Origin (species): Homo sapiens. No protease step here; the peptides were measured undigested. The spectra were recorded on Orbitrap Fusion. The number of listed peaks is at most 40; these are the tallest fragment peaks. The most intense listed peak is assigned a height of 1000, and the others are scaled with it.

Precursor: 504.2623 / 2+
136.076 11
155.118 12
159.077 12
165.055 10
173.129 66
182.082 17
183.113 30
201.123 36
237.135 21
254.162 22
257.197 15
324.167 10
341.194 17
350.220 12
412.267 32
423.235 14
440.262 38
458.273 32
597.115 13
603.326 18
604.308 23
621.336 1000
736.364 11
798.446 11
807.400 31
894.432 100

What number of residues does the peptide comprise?
9 amino acid residues.

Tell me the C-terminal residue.
Tyrosine, Y.

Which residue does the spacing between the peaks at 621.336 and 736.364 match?
The distance between the peaks is 115.028, which fits the residue mass of aspartate (D), 115.027.

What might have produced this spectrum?
LSADPRSVY (almost certain)

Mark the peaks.
- 621.336: y5
- 894.432: y8
- 173.129: a2
- 440.262: int(PRSV)
- 201.123: b2
- 807.400: y7
- 183.113: b2-18
- 604.308: y5-17
- 254.162: int(PR)
- 603.326: y5-18
- 341.194: int(PRS)
- 182.082: y1
- 159.077: int(SA)
- 736.364: y6
- 136.076: immonium Y

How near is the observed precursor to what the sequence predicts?
That is an error of +1.7 ppm, since the calculated m/z is 504.2615.

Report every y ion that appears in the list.
y1, y5, y6, y7 and y8.

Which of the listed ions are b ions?
b2.